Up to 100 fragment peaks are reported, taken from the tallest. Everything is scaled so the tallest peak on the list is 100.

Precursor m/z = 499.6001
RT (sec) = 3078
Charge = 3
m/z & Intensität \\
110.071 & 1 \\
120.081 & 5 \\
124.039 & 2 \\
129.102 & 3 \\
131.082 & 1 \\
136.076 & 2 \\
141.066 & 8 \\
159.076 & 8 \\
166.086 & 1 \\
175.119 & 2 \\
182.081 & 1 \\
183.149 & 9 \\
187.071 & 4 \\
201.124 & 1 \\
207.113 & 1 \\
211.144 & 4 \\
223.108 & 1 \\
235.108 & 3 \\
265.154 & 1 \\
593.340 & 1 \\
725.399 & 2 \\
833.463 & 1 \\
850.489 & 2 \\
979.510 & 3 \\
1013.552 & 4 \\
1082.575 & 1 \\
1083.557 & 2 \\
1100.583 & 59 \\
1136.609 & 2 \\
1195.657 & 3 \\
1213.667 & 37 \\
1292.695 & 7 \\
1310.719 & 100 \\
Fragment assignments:
  175.119 y1 +R
  593.340 y5
  850.489 y7 +TR
  1013.552 y8 +Y
  1100.583 y9 +S
  1213.667 y10 +L
  1310.719 y11 +P
  187.071 b2 +GE
  833.463 y7-NH3
  1082.575 y9-H2O
  1083.557 y9-NH3
  1195.657 y10-H2O
  159.076 a2
  183.149 int. PL-CO
  201.124 int. LS
  207.113 int. FS-CO
  211.144 int. PL
  235.108 int. FS
  120.081 imm(F)
  136.076 imm(Y)
Interpretation: GEPLSYTRFSLAR
ID confidence: 99%
Chemical formula: C67H105N19O20
Calculated mass: 1495.7783 Da
Explained intensity: 88%
Cleavages seen: 7 of 12
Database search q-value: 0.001
From protein: Transferrin receptor protein 1 (TFRC, P02786)
Protein positions: 15-27
Species: Homo sapiens
Neutral mass: 1495.778 Da
Order not shown by the fragments: G1-E2, T7-R8, F9-A12

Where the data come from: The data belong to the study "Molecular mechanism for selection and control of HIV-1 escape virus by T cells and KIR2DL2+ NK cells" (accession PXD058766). The study's record names Homo sapiens and Human immunodeficiency virus 1. The sample: strain: CD4.221-C*12:02; material: B lymphoblastoid cells; treatment: HIV-1 NL4-3 PolV472A infection; genotype: virus Pol V472A mutant; time: 3 days post infection; extract: HLA class I peptides (W6/32 immunoprecipitation); fraction: odd fraction pool. The peptides were not produced by a protease digestion step. Note that the instrument was Q Exactive HF.